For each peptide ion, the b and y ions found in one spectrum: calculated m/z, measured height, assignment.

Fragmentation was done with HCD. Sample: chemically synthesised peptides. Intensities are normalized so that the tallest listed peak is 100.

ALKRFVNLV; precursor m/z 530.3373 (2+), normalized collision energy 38
- 118.09 = 15 (y1)
- 185.13 = 14 (b2)
- 231.17 = 18 (y2)
- 358.23 = 6 (b6^2+)
- 415.26 = 14 (b7^2+)
- 438.28 = 2 (y7^2+)
- 469.32 = 15 (b4)
- 471.80 = 6 (b8^2+)
- 616.39 = 15 (b5)
- 715.46 = 29 (b6)
- 747.45 = 11 (y6)
- 829.50 = 100 (b7)
- 875.55 = 29 (y7)
- 942.59 = 9 (b8)
- 988.63 = 3 (y8)

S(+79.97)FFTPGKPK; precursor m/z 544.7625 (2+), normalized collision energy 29
- 147.11 = 8 (y1)
- 244.17 = 27 (y2)
- 263.67 = 5 (y5^2+)
- 314.19 = 7 (y6^2+)
- 315.07 = 8 (b2)
- 387.73 = 3 (y7^2+)
- 429.28 = 6 (y4)
- 461.26 = 3 (y8^2+)
- 462.14 = 11 (b3)
- 526.33 = 100 (y5)
- 563.19 = 3 (b4)
- 627.38 = 100 (y6)
- 774.45 = 33 (y7)
- 921.52 = 4 (y8)

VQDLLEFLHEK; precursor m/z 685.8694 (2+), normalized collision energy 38
- 147.11 = 6 (y1)
- 228.13 = 53 (b2)
- 276.16 = 17 (y2)
- 343.16 = 77 (b3)
- 413.21 = 100 (y3)
- 456.25 = 6 (b4)
- 458.25 = 2 (y7^2+)
- 526.30 = 34 (y4)
- 572.31 = 2 (y9^2+)
- 673.37 = 37 (y5)
- 802.41 = 37 (y6)
- 915.49 = 32 (y7)
- 1028.58 = 16 (y8)
- 1143.60 = 34 (y9)
- 1271.66 = 2 (y10)

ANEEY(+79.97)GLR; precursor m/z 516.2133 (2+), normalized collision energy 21
- 175.12 = 16 (y1)
- 186.09 = 94 (b2)
- 288.20 = 5 (y2)
- 315.13 = 31 (b3)
- 345.22 = 43 (y3)
- 359.15 = 4 (y5^2+)
- 423.67 = 46 (y6^2+)
- 444.17 = 13 (b4)
- 480.69 = 81 (y7^2+)
- 588.25 = 100 (y4)
- 687.20 = 8 (b5)
- 717.30 = 78 (y5)
- 846.34 = 95 (y6)
- 857.31 = 4 (b7)
- 960.38 = 4 (y7)

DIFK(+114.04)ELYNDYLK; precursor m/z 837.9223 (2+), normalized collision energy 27
- 147.11 = 12 (y1)
- 229.12 = 16 (b2)
- 260.20 = 8 (y2)
- 376.19 = 7 (b3)
- 423.26 = 10 (y3)
- 538.29 = 9 (y4)
- 618.32 = 14 (b4)
- 650.33 = 31 (y9^2+)
- 652.33 = 20 (y5)
- 723.87 = 100 (y10^2+)
- 747.37 = 9 (b5)
- 780.41 = 6 (y11^2+)
- 815.39 = 40 (y6)
- 860.45 = 11 (b6)
- 928.48 = 33 (y7)
- 1023.51 = 6 (b7)
- 1057.52 = 57 (y8)
- 1137.56 = 2 (b8)
- 1252.58 = 3 (b9)
- 1299.66 = 18 (y9)
- 1415.65 = 3 (b10)
- 1446.73 = 8 (y10)
- 1528.73 = 4 (b11)

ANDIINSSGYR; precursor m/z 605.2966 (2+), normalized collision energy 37
- 175.12 = 14 (y1)
- 186.09 = 34 (b2)
- 301.11 = 100 (b3)
- 338.18 = 2 (y2)
- 395.20 = 6 (y3)
- 414.20 = 7 (b4)
- 482.24 = 10 (y4)
- 569.27 = 20 (y5)
- 683.31 = 63 (y6)
- 796.39 = 83 (y7)
- 909.48 = 18 (y8)
- 1024.51 = 17 (y9)